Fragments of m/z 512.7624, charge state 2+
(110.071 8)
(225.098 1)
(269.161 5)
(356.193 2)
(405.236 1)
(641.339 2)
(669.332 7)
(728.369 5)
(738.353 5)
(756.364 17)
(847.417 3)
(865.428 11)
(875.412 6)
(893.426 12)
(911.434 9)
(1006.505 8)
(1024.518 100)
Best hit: LQNERDHL (0.90)
Modifications: none
Chemical formula: C42H69N15O15
Calculated mass: 1023.5098 Da
Precursor error: +0.5 ppm
Share of listed intensity explained: 93%
Backbone bonds with an ion: 5 of 7
Residues whose order the peaks leave open: Q2-N3, E4-R5
Identified fragments:
immonium H 110.071
y2+ 269.161
b3+ 356.193
b5+ 641.339
y5+ 669.332
a6+ 728.369
b6-H2O+ 738.353
b6+ 756.364
a7+ 865.428
b7-H2O+ 875.412
b7+ 893.426
y7+ 911.434
precursor+ 1024.518

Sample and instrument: The origin of the sample is Homo sapiens. Conditions of this sample: material: primary tumor tissue (large intestine); clinical group: colorectal adenocarcinoma; extract: HLA class I peptides (W6/32 immunoprecipitation). Prep note: protease digestion skipped. Mass spectrometer used: Orbitrap Ascend.